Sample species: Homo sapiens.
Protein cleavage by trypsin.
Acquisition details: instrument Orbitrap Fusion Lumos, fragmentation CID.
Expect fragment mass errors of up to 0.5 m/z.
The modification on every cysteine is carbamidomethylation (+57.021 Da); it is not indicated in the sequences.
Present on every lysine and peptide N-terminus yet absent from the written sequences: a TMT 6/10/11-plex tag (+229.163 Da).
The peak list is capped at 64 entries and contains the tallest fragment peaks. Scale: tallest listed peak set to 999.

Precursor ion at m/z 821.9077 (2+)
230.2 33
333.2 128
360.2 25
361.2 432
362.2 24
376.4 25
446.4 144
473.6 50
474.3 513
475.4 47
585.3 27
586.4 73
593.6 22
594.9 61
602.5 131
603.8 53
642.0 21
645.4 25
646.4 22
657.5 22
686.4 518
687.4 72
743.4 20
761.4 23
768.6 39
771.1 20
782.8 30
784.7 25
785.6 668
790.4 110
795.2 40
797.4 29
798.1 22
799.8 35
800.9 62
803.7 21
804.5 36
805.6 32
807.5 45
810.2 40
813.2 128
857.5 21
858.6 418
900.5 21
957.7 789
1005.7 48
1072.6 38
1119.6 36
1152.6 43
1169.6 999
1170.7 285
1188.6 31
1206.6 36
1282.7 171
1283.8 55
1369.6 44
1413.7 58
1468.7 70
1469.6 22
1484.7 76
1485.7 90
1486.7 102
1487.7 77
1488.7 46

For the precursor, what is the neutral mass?
Applying (m/z − 1.00728) × 2 yields 1641.801 Da.

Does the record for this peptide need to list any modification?
No, none to report.

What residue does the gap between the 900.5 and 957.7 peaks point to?
A residue mass of 57.0, that of glycine (G), matches the observed gap of 57.2.

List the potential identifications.
MIPDGDFNSYVR 99%

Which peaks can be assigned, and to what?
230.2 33 unknown
333.2 128 a1
360.2 25 unknown
361.2 432 b1
362.2 24 b1 13C
376.4 25 unknown
446.4 144 a2
473.6 50 unknown
474.3 513 b2
475.4 47 b2 13C
585.3 27 y10^2
586.4 73 unknown
593.6 22 unknown
594.9 61 unknown
602.5 131 unknown
603.8 53 unknown
642.0 21 y11^2
645.4 25 unknown
646.4 22 unknown
657.5 22 unknown
686.4 518 b4
687.4 72 b4 13C
743.4 20 b5
761.4 23 unknown
768.6 39 unknown
771.1 20 unknown
782.8 30 unknown
784.7 25 unknown
785.6 668 y6
790.4 110 unknown
795.2 40 unknown
797.4 29 unknown
798.1 22 unknown
799.8 35 unknown
800.9 62 unknown
803.7 21 unknown
804.5 36 unknown
805.6 32 unknown
807.5 45 unknown
810.2 40 unknown
813.2 128 precursor-H2O^2
857.5 21 unknown
858.6 418 b6
900.5 21 y7
957.7 789 y8
1005.7 48 unknown
1072.6 38 y9
1119.6 36 b8
1152.6 43 y10-NH3
1169.6 999 y10
1170.7 285 y10 13C
1188.6 31 b9-H2O
1206.6 36 b9
1282.7 171 y11
1283.8 55 y11 13C
1369.6 44 b10
1413.7 58 unknown
1468.7 70 b11
1469.6 22 b11 13C
1484.7 76 unknown
1485.7 90 unknown
1486.7 102 unknown
1487.7 77 unknown
1488.7 46 unknown

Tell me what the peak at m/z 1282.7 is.
At m/z 1282.7: y11, corresponding to the last 11 residues (IPDGDFNSYVR), charge 1+.

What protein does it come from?
Complement C4-A (C4A, P0C0L4), residues 968 to 979; it is shared, with other genes numbering 1.